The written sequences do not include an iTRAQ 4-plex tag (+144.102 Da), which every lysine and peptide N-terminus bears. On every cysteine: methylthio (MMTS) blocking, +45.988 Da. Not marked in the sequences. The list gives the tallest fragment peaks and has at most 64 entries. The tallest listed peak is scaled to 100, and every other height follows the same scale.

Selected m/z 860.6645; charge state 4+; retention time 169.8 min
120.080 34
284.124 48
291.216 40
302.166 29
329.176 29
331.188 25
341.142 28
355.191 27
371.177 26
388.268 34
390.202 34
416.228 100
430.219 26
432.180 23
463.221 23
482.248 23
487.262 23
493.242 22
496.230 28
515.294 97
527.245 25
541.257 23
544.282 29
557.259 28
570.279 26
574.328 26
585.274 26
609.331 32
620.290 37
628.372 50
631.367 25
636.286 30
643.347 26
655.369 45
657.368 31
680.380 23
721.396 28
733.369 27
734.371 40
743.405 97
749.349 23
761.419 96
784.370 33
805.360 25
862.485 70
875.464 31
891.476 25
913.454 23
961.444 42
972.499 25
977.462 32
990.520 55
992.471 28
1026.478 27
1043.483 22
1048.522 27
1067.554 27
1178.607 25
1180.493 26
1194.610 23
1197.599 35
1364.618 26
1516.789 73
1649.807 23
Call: GVDVIDCSSGGM(ox)TPDAVIPAGPGFQTPFASAIR [probable]
Modified residues: oxidation on M12; Calculated mass: 3438.6380 Da; Precursor mass error: -2.6 ppm; Share of listed intensity explained: 39%; Cleavages seen: 10 of 32; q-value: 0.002; Order not fixed by the main ion series: G1-D3, C7-G11, M12-I18, P19-P22, G23-F24, P27-R33
Annotated peaks: y7 761.419, y8 862.485, y9 990.520, y11 1194.610, y15 1516.789, b3 416.228, b4 515.294, b5 628.372, b6 743.405, b11 1180.493, y9-NH3++ 487.262, y18-H2O++ 891.476, y21-NH3++ 1048.522, y24-H2O++ 1178.607, int(PDA) 284.124, imm. F 120.080

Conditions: Source species: Acidithiobacillus ferrooxidans ATCC 53993. Sample details: strain: ATCC 53993; material: cells; itraq mix: control (114), adapted to 100 mM CdSO4 (115), 60 min shock in 75 mM CdSO4 (116). Proteolysis: trypsin. Data acquired on TripleTOF 5600.